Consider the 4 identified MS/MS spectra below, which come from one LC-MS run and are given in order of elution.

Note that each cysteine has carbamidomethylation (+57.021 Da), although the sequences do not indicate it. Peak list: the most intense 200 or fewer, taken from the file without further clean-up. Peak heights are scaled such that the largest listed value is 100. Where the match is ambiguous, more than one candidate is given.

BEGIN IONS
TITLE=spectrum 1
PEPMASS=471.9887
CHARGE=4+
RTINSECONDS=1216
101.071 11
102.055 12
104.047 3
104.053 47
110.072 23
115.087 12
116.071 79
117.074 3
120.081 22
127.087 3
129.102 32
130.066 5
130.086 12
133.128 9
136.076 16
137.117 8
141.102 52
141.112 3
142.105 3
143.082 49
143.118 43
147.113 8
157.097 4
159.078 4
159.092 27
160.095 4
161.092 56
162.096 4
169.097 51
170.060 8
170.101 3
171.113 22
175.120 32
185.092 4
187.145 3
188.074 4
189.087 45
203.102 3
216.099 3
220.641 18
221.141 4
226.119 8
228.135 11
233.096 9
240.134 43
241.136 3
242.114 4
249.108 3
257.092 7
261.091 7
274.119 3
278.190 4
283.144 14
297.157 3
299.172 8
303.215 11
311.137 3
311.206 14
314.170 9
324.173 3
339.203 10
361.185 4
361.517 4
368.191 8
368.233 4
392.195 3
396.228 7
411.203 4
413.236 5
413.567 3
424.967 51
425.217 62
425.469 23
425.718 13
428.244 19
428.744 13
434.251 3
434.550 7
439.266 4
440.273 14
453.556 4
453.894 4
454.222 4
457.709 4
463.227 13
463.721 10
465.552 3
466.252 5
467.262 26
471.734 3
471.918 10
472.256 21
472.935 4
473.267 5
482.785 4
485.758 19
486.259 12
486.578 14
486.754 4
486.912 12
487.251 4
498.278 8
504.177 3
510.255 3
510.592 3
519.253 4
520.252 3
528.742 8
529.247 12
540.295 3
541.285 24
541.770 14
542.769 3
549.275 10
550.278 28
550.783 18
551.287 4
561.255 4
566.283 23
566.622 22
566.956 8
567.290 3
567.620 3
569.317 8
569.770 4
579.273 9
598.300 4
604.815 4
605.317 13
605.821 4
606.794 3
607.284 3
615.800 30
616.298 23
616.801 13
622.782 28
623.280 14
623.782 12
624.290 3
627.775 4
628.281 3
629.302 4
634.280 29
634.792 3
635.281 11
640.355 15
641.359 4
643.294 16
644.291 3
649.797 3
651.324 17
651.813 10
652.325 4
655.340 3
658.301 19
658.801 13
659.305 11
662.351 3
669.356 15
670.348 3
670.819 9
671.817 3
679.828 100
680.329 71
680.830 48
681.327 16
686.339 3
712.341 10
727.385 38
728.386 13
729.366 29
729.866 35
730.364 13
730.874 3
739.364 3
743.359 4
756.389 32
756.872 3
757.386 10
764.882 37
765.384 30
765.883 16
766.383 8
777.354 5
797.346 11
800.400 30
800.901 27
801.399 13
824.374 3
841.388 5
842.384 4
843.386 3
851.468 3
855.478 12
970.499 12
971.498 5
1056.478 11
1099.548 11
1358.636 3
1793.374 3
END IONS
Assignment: STPAAVGAMEDKSAEHKR
Confidence: 99%
Error: +5.2 ppm
Protein: Testin (TES, Q9UGI8)
Protein's organism: Homo sapiens
Peaks accounted for: 102.055 imm. E; 104.053 imm. M; 110.072 imm. H; 161.092 a2; 162.096 a2 13C; 175.120 y1; 189.087 b2; 220.641 y3++; 221.141 y3++ 13C; 228.135 int(AVG); 240.134 int(PAA); 241.136 int(PAA) 13C; 299.172 int(AAVG); 303.215 y2; 324.173 y8+++; 339.203 int(PAAV); 396.228 int(PAAVG); 424.967 y16++++; 425.217 y16++++ 13C; 425.469 y16++++ 13C2; 425.718 y16++++ 13C3; 428.244 y7++; 428.744 y7++ 13C; 434.550 y11+++; 440.273 y3; 453.556 y12+++; 453.894 y12+++ 13C; 467.262 int(PAAVGA); 485.758 y8++; 486.259 y8++ 13C; 486.578 y13+++; 486.912 y13+++ 13C; 487.251 y13+++ 13C2; 510.255 y14+++; 510.592 y14+++ 13C; 541.770 y9-NH3++; 550.278 y9++; 550.783 y9++ 13C; 551.287 y9++ 13C2; 566.283 y16+++; 566.622 y16+++ 13C; 566.956 y16+++ 13C2; 567.290 y16+++ 13C3; 569.317 y4; 606.794 y10-H2O++; 607.284 y10-NH3++; 615.800 y10++; 616.298 y10++ 13C; 616.801 y10++ 13C2; 640.355 y5; 641.359 y5 13C; 651.324 y11++; 655.340 b8; 670.819 y12-H2O++; 679.828 y12++; 680.329 y12++ 13C; 680.830 y12++ 13C2; 681.327 y12++ 13C3; 727.385 y6; 728.386 y6 13C; 729.366 y13++; 729.866 y13++ 13C; 730.364 y13++ 13C2; 764.882 y14++; 765.384 y14++ 13C; 765.883 y14++ 13C2; 766.383 y14++ 13C3; 800.400 y15++; 800.901 y15++ 13C; 801.399 y15++ 13C2; 855.478 y7; 1099.548 y9

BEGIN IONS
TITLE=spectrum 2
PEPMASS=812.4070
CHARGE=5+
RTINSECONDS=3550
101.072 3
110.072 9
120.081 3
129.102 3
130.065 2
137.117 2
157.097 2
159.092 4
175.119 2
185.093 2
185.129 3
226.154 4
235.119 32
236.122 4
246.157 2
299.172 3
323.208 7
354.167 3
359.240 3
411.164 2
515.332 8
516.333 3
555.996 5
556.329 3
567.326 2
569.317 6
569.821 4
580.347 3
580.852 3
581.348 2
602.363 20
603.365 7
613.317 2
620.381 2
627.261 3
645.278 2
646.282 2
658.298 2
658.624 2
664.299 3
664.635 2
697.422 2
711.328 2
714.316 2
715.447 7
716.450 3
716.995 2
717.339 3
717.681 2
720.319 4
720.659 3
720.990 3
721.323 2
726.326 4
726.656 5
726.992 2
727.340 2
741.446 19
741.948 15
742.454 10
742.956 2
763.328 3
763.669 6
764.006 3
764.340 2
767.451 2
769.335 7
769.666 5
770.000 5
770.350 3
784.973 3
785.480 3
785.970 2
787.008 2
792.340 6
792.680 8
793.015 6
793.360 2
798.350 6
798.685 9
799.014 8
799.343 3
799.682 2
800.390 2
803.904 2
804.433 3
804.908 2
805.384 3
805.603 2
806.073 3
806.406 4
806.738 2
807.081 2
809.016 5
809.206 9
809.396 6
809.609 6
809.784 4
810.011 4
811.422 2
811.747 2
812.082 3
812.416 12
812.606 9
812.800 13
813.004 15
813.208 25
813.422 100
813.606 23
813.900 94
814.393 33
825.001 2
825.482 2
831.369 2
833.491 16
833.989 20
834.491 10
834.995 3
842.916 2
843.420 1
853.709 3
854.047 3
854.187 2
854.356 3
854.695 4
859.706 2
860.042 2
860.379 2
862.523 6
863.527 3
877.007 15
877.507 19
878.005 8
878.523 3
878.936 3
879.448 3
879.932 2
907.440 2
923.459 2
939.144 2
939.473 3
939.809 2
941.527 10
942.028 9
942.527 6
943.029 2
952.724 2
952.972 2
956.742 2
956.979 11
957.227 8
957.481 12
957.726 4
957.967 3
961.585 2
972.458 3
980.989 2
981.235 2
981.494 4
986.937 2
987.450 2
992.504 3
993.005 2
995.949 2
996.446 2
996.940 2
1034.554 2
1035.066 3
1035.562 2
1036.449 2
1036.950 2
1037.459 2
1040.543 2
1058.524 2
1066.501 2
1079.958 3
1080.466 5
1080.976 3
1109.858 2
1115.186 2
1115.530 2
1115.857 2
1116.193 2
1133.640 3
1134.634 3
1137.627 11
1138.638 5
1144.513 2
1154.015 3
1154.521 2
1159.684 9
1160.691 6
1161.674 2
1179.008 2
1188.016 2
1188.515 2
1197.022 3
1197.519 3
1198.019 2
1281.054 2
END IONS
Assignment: HPHTGDTKEEKDKDDQEWESPSPPKPTVFISGVIAR
Confidence: 90%
Error: +4.2 ppm
Protein: Death-associated protein 1 (DAP, P51397)
Protein's organism: Homo sapiens
Peaks accounted for: 101.072 imm. Q; 110.072 imm. H; 120.081 imm. F; 129.102 int(GV-CO); 157.097 int(GV); 159.092 imm. W; 175.119 y1; 185.093 int(SP); 185.129 int(IA); 226.154 int(PK); 235.119 b2; 236.122 b2 13C; 246.157 y2; 323.208 int(PPK); 354.167 b3-H2O; 359.240 y3; 411.164 int(HTGD); 515.332 y5; 516.333 y5 13C; 555.996 y16+++; 556.329 y16+++ 13C; 580.347 y11++; 580.852 y11++ 13C; 602.363 y6; 603.365 y6 13C; 620.381 int(PPKPTV); 627.261 b6-H2O; 645.278 b6; 646.282 b6 13C; 664.299 b17+++; 664.635 b17+++ 13C; 715.447 y7; 716.450 y7 13C; 726.326 b18+++; 726.656 b18+++ 13C; 726.992 b18+++ 13C2; 741.446 y14++; 741.948 y14++ 13C; 742.454 y14++ 13C2; 742.956 y14++ 13C3; 769.335 b19+++; 769.666 b19+++ 13C; 770.000 b19+++ 13C2; 784.973 y15++; 785.480 y15++ 13C; 798.350 b20+++; 798.685 b20+++ 13C; 799.014 b20+++ 13C2; 799.343 b20+++ 13C3; 833.491 y16++; 833.989 y16++ 13C; 834.491 y16++ 13C2; 834.995 y16++ 13C3; 859.706 b22+++; 860.042 b22+++ 13C; 860.379 b22+++ 13C2; 862.523 y8; 863.527 y8 13C; 877.007 y17++; 877.507 y17++ 13C; 878.005 y17++ 13C2; 941.527 y18++; 942.028 y18++ 13C; 942.527 y18++ 13C2; 943.029 y18++ 13C3; 961.585 y9; 986.937 b17-H2O++; 995.949 b17++; 996.446 b17++ 13C; 996.940 b17++ 13C2; 1034.554 y19++; 1115.186 b29+++; 1115.530 b29+++ 13C; 1115.857 b29+++ 13C2; 1116.193 b29+++ 13C3; 1144.513 b19-H2O++; 1159.684 y11; 1160.691 y11 13C; 1188.016 b20-H2O++; 1188.515 b20-H2O++ 13C; 1197.022 b20++; 1197.519 b20++ 13C; 1198.019 b20++ 13C2

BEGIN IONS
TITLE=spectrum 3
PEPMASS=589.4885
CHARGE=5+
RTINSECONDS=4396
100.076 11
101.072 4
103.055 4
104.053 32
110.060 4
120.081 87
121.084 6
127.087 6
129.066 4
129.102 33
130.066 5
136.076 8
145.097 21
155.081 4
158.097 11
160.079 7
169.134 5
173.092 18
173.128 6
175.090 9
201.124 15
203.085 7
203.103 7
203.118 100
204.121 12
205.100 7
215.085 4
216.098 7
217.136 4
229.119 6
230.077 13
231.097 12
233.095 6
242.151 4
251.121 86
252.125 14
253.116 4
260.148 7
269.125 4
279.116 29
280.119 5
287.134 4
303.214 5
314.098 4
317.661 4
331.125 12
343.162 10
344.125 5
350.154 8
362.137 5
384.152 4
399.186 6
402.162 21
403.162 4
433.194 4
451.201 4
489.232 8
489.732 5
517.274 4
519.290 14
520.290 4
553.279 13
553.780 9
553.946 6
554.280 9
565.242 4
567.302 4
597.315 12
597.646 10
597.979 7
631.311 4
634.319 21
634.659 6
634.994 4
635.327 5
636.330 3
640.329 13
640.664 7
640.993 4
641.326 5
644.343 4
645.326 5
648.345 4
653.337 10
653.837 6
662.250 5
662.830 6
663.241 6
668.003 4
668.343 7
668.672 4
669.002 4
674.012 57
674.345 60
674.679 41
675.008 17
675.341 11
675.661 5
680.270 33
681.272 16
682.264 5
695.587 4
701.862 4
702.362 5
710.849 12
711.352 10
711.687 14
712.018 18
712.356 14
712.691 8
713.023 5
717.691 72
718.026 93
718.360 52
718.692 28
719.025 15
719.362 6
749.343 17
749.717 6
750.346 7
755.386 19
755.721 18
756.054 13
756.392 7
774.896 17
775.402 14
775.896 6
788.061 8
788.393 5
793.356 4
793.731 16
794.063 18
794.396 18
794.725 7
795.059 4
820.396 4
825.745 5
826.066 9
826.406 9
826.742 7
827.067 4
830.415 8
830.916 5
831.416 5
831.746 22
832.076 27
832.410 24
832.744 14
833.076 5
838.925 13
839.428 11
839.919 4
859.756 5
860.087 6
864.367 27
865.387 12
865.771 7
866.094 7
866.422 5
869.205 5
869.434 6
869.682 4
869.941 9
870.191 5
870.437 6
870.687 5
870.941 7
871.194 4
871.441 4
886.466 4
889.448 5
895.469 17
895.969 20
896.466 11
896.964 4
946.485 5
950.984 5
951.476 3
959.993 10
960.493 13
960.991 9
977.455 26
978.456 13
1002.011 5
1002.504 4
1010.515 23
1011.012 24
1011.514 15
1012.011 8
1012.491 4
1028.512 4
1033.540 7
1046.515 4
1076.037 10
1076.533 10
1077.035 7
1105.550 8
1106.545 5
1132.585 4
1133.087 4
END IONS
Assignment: FMATNDLMTELQKDSIKLDDDSERK
Confidence: 99%
Error: +2.0 ppm
Protein: Cullin-associated NEDD8-dissociated protein 1 (CAND1, Q86VP6)
Protein's organism: Homo sapiens
Peaks accounted for: 101.072 imm. Q; 104.053 imm. M; 120.081 imm. F; 121.084 imm. F 13C; 129.102 y1-H2O; 145.097 int(AT-CO); 155.081 int(AT-H2O); 173.092 int(AT); 173.128 int(SI-CO); 175.090 int(MA-CO); 201.124 int(SI); 203.085 int(MA); 203.103 int(TE-CO); 205.100 int(MT-CO); 215.085 int(MT-H2O); 216.098 int(TN); 229.119 int(DL); 230.077 int(ND); 231.097 int(TE); 233.095 int(MT); 242.151 int(LQ); 251.121 a2; 252.125 a2 13C; 260.148 y4++; 269.125 int(ATN-H2O); 279.116 b2; 280.119 b2 13C; 287.134 int(ATN); 303.214 y2; 317.661 y5++; 331.125 int(TND); 343.162 int(NDL); 344.125 int(MTE-H2O); 350.154 b3; 362.137 int(MTE); 402.162 int(ATND); 403.162 int(ATND) 13C; 433.194 b4-H2O; 451.201 b4; 489.232 y8++; 489.732 y8++ 13C; 519.290 y4; 520.290 y4 13C; 553.279 y9++; 553.780 y9++ 13C; 554.280 y9++ 13C2; 565.242 b5; 597.315 y15+++; 597.646 y15+++ 13C; 597.979 y15+++ 13C2; 634.319 y5; 635.327 y5 13C; 636.330 y5 13C2; 640.329 y16+++; 640.664 y16+++ 13C; 653.337 y11++; 653.837 y11++ 13C; 663.241 b6-NH3; 674.012 y17+++; 674.345 y17+++ 13C; 674.679 y17+++ 13C2; 675.008 y17+++ 13C3; 680.270 b6; 681.272 b6 13C; 710.849 y12++; 711.352 y12++ 13C; 717.691 y18+++; 718.026 y18+++ 13C; 718.360 y18+++ 13C2; 718.692 y18+++ 13C3; 749.343 y6; 750.346 y6 13C; 755.386 y19+++; 755.721 y19+++ 13C; 756.054 y19+++ 13C2; 756.392 y19+++ 13C3; 774.896 y13++; 775.402 y13++ 13C; 793.356 b7; 793.731 y20+++; 794.063 y20+++ 13C; 794.396 y20+++ 13C2; 794.725 y20+++ 13C3; 830.415 y14-NH3++; 830.916 y14-NH3++ 13C; 831.416 y14-NH3++ 13C2; 831.746 y21+++; 832.076 y21+++ 13C; 832.410 y21+++ 13C2; 832.744 y21+++ 13C3; 838.925 y14++; 839.428 y14++ 13C; 864.367 y7; 886.466 y15-H2O++; 895.469 y15++; 895.969 y15++ 13C; 896.466 y15++ 13C2; 896.964 y15++ 13C3; 950.984 y16-H2O++; 959.993 y16++; 960.493 y16++ 13C; 960.991 y16++ 13C2; 977.455 y8; 978.456 y8 13C; 1010.515 y17++; 1011.012 y17++ 13C; 1011.514 y17++ 13C2; 1012.011 y17++ 13C3; 1076.037 y18++; 1076.533 y18++ 13C; 1077.035 y18++ 13C2; 1105.550 y9; 1106.545 y9 13C; 1132.585 y19++; 1133.087 y19++ 13C

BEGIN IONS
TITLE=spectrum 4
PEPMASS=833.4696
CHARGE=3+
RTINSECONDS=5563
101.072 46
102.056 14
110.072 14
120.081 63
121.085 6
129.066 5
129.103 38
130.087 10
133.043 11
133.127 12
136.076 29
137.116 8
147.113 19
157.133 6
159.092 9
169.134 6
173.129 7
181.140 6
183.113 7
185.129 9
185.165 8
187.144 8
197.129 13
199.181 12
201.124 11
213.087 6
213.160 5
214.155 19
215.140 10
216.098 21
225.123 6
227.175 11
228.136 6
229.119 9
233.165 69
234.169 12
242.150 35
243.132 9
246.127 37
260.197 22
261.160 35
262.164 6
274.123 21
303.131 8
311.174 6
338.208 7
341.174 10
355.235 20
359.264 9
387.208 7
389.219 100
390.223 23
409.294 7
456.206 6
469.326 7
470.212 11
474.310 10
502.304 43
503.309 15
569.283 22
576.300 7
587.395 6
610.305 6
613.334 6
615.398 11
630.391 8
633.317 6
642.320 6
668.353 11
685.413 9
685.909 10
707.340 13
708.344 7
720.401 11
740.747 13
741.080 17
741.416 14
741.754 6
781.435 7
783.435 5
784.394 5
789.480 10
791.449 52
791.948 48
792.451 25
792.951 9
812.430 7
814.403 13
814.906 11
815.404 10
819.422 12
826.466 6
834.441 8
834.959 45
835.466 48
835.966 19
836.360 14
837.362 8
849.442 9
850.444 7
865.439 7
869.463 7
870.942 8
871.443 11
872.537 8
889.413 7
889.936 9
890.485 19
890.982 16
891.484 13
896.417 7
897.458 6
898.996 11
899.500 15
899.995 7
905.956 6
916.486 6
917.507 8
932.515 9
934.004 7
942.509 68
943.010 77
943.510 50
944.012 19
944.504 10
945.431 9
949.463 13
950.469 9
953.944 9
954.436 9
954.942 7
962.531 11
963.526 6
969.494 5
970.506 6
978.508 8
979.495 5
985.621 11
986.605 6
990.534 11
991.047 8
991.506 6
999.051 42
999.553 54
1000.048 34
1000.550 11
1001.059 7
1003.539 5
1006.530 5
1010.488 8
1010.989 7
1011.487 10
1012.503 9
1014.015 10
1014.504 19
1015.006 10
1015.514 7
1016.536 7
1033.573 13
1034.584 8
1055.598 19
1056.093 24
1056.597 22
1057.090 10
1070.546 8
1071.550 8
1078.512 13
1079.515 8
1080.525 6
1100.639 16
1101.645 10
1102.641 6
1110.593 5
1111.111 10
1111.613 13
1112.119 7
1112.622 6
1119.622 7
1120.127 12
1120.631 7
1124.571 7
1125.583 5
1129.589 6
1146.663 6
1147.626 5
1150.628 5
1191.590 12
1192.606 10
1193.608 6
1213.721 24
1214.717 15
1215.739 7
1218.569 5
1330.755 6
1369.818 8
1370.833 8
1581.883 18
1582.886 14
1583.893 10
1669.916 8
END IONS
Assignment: FIQLLSQSPDGVLDLNKAAEVLK
Confidence: 99%
Error: +3.1 ppm
Protein: Transcription factor E2F3 (E2F3, O00716)
Protein's organism: Homo sapiens
Peaks accounted for: 101.072 imm. Q; 102.056 imm. E; 120.081 imm. F; 121.085 imm. F 13C; 129.103 y1-H2O; 130.087 y1-NH3; 147.113 y1; 173.129 int(LS-CO); 183.113 int(LS-H2O); 185.165 int(VL-CO); 199.181 int(LL-CO); 201.124 int(LS); 213.087 int(PD); 213.160 int(VL); 214.155 int(IQ-CO); 216.098 int(SQ); 227.175 int(LL); 228.136 int(LN); 229.119 int(LD); 233.165 a2; 234.169 a2 13C; 242.150 int(IQ); 260.197 y2; 261.160 b2; 262.164 b2 13C; 303.131 int(SQS); 355.235 int(IQL); 359.264 y3; 389.219 b3; 390.223 b3 13C; 474.310 a4; 502.304 b4; 503.309 b4 13C; 587.395 a5; 615.398 b5; 630.391 y6; 685.413 y13++; 685.909 y13++ 13C; 791.449 y15++; 791.948 y15++ 13C; 792.451 y15++ 13C2; 792.951 y15++ 13C3; 826.466 y16-NH3++; 872.537 y8; 890.485 y17-NH3++; 890.982 y17-NH3++ 13C; 891.484 y17-NH3++ 13C2; 898.996 y17++; 899.500 b8-H2O; 917.507 b8; 934.004 y18-NH3++; 942.509 y18++; 943.010 y18++ 13C; 943.510 y18++ 13C2; 944.012 y18++ 13C3; 985.621 y9; 990.534 y19-NH3++; 999.051 y19++; 999.553 y19++ 13C; 1000.048 y19++ 13C2; 1000.550 y19++ 13C3; 1055.598 y20++; 1056.093 y20++ 13C; 1056.597 y20++ 13C2; 1057.090 y20++ 13C3; 1100.639 y10; 1101.645 y10 13C; 1102.641 y10 13C2; 1111.111 b21-H2O++; 1111.613 b21-H2O++ 13C; 1112.119 b21-H2O++ 13C2; 1112.622 b21-H2O++ 13C3; 1119.622 y21++; 1120.127 y21++ 13C; 1120.631 y21++ 13C2; 1129.589 b10; 1213.721 y11; 1214.717 y11 13C; 1369.818 y13; 1370.833 y13 13C; 1581.883 y15; 1582.886 y15 13C; 1583.893 y15 13C2

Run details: Origin (species): Homo sapiens. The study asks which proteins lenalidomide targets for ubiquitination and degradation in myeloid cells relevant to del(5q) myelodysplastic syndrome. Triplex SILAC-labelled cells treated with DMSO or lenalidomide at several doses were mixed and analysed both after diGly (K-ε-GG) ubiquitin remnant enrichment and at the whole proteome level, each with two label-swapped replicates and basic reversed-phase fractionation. Sample details: extract: whole proteome; method: triplex SILAC (light/medium/heavy), basic reversed-phase fractionation, Q Exactive; silac mix: light DMSO, medium lenalidomide 1 uM, heavy lenalidomide 10 uM; fraction: 11. Enzyme used for proteolysis: trypsin. Fragment ions were generated by HCD.